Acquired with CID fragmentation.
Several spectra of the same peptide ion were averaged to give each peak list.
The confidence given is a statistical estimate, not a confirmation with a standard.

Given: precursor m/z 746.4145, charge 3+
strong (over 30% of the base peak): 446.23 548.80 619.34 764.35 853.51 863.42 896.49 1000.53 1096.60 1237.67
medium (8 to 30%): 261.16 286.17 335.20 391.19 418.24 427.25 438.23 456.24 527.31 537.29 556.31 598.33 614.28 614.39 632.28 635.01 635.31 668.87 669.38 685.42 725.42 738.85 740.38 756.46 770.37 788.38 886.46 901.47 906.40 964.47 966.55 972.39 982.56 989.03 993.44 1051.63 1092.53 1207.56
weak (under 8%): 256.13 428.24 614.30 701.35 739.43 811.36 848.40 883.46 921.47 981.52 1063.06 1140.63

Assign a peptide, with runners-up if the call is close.
LFGQPSASLVPSAEPAATRPLK, almost certain

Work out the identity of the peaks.
int(PSA) (256.13), b_2 (261.16), a_4 (418.24), y_8++ (427.25), b_4 (446.23), int(PSASL) (456.24), y_5 (614.39), y_12++ (619.34), y_13++ (668.87), y_13++ 13C (669.38), y_6 (685.42), b_7 (701.35), y_14++ (725.42), y_7-NH3 (739.43), y_7 (756.46), b_8-H2O (770.37), b_8 (788.38), y_8 (853.51), b_9-H2O (883.46), y_18++ (896.49), b_9 (901.47), y_9 (982.56), y_20++ (989.03), b_10 (1000.53), y_11 (1140.63), y_12 (1237.67)

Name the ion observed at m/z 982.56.
m/z 982.56: y_9, the last 9 residues (EPAATRPLK), charge 1+.